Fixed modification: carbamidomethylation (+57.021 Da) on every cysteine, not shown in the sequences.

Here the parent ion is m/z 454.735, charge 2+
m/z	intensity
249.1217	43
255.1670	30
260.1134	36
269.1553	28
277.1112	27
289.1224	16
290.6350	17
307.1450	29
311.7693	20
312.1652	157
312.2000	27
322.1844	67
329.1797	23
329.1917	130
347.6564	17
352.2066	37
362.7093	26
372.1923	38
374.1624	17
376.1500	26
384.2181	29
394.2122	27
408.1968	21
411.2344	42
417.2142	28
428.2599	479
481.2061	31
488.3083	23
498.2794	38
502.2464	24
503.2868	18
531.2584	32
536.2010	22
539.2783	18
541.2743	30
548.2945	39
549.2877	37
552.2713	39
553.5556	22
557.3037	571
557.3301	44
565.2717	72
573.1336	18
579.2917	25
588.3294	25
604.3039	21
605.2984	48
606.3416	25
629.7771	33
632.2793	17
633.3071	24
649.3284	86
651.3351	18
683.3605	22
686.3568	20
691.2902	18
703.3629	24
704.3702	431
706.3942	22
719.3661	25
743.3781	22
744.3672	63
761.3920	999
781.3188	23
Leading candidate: FGFEVGPR
Chance of being right: 0.99
PTMs: none
Cleavages seen: 5 of 7
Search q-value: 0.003
Protein: NAD(P)H-quinone reductase (CCNA_00279, A0A0H3C375)
Position in protein: 109-116
Taxon: Caulobacter vibrioides
Termini: one end was not made by the enzyme
Order not fixed by the main ion series: G6-R8
Fragment annotation:
312.17	y3-NH3
329.19	y3
372.19	y7-H2O 2+
411.23	y4-NH3
428.26	y4
481.21	b4
557.30	y5
686.36	y6-H2O
704.37	y6
743.38	y7-H2O
744.37	y7-NH3
761.39	y7

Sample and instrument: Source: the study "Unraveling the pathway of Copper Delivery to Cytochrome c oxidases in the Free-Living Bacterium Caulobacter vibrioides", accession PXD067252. The sample was prepared from Caulobacter vibrioides NA1000. Digestion: trypsin. Spectrometer: timsTOF Pro.